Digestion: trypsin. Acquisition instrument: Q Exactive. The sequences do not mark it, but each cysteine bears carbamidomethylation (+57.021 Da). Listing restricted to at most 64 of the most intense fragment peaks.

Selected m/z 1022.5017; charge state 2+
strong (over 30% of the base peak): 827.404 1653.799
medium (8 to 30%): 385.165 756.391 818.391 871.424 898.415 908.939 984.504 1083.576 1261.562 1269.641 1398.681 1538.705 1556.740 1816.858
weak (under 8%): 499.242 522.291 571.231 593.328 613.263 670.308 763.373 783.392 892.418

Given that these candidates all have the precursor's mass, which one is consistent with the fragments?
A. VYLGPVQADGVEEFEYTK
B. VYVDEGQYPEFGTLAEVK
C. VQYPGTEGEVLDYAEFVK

Best fit: C

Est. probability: 0.99
Labelled peaks: 522.291 (y4); 593.328 (y5); 756.391 (y6); 871.424 (y7); 984.504 (y8); 1083.576 (y9); 1269.641 (y11); 1398.681 (y12); 1556.740 (y14); 1653.799 (y15); 827.404 (y15^2+); 1816.858 (y16); 908.939 (y16^2+); 818.391 (y15-H2O^2+)